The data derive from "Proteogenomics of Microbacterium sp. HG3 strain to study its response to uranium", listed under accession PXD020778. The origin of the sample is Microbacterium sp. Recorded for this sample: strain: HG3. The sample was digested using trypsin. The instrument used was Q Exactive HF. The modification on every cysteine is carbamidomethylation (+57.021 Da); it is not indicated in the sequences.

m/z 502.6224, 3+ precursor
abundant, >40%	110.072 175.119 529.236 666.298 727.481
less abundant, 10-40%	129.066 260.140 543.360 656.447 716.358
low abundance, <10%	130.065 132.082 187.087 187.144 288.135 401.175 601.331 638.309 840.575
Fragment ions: 110.072 is Imm-H | 175.119 is y1 | 401.175 is b3 | 529.236 is b4 | 543.360 is y5 | 656.447 is y6 | 666.298 is b5 | 727.481 is y7 | 840.575 is y8
Possible peptides: {"RDEQHIALGVLVR": "almost certain"}
Modifications: none
Elemental formula: C65H112N22O19
Calculated mass: 1504.8474 Da
Share of listed intensity explained: 73%
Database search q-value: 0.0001
Measured neutral mass: 1504.845 Da
Order not fixed by the main ion series: R1-E3, G9-V12